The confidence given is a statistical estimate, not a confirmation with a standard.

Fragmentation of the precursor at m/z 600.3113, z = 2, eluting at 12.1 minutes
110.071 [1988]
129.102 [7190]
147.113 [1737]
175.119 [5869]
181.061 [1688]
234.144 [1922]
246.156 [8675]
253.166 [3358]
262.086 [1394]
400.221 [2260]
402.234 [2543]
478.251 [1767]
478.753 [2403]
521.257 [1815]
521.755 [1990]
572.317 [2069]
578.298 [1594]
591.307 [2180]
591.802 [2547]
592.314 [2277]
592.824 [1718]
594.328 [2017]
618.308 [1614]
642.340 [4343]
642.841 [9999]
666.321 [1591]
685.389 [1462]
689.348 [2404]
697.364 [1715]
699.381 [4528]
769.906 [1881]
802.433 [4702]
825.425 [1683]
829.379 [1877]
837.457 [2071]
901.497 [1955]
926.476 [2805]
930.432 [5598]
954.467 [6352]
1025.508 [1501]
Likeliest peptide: LRTYYQEAR
Assignment confidence: confident
Other contenders: -
Mods: none; Formula: C53H82N16O16; Mass error: -1.2 ppm; Bonds covered: 7 of 8; Source protein: Outer membrane protein assembly factor BamA (Amuc_1053, B2UQZ4); Residues: 179-187; Observed mass: 1198.608 Da; Residues whose order the peaks leave open: L1-R2
Peak annotations: 175.119 -> y1, 246.156 -> y2, 253.166 -> b2-NH3, 591.307 -> p-H2O(2+), 591.802 -> p-NH3(2+), 666.321 -> y5, 697.364 -> b5, 825.425 -> b6, 829.379 -> y6, 926.476 -> a7, 930.432 -> y7, 954.467 -> b7, 1025.508 -> b8

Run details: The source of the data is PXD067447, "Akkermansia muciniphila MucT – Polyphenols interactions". Source organism: Akkermansia muciniphila ATCC BAA-835. Recorded for this sample: strain: MucT (ATCC BAA-835); material: cells; medium: basal medium; treatment: vehicle control; time: 12 h. Protein cleavage by trypsin. Peptides were fragmented with HCD and the spectra were recorded on Orbitrap Exploris 480.